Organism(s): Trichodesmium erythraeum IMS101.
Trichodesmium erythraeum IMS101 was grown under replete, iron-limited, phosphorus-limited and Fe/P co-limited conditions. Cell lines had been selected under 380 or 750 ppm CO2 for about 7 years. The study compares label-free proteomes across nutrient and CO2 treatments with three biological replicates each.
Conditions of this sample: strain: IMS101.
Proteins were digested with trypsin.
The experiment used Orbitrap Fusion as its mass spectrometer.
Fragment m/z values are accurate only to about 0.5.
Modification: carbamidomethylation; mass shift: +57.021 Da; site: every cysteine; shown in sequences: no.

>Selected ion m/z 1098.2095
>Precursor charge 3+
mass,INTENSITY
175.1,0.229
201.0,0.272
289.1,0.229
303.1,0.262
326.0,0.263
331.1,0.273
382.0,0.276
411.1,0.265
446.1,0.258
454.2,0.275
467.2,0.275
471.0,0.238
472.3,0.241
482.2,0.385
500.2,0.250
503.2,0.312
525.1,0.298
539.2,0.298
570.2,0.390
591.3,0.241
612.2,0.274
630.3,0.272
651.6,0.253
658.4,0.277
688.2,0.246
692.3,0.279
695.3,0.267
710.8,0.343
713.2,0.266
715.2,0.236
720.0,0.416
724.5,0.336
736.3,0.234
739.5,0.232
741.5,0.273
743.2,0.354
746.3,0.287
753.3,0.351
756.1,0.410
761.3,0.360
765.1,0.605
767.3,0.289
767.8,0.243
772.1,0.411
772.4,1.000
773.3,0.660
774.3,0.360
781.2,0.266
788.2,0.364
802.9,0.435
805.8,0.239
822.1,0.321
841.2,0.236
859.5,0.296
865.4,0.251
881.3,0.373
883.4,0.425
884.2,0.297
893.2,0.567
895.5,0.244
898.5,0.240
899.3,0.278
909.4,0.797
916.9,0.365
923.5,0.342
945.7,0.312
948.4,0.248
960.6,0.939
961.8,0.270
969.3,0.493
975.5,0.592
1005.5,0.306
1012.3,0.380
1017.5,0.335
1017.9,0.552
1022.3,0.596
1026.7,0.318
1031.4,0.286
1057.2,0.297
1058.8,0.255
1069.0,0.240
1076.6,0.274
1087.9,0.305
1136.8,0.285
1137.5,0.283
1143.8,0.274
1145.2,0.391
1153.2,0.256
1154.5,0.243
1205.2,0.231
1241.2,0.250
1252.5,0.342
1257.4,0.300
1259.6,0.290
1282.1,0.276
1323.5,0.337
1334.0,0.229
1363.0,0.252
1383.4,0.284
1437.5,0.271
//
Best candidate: GLTQVMSAVTLGTPGDAQELADDLHPQDEKR
Conf.: 90%
Runners-up: none in contention
Molecular formula: C138H226N40O51S
Monoisotopic mass: 3291.6041 Da
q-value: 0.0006
Neutral mass: 3291.607 Da
Peak assignments:
175.1,y1
303.1,y2
382.0,b4-H2O
612.2,b6-H2O
630.3,b6 or b13++
765.1,b16++
772.4,y6
788.2,b8
802.9,y22+++
859.5,y24+++
883.4,y15++
909.4,y7
969.3,y17++
1017.9,y18++
1022.3,y8
1137.5,y9
1153.2,y21++
1252.5,y10
1259.6,b13
1323.5,y11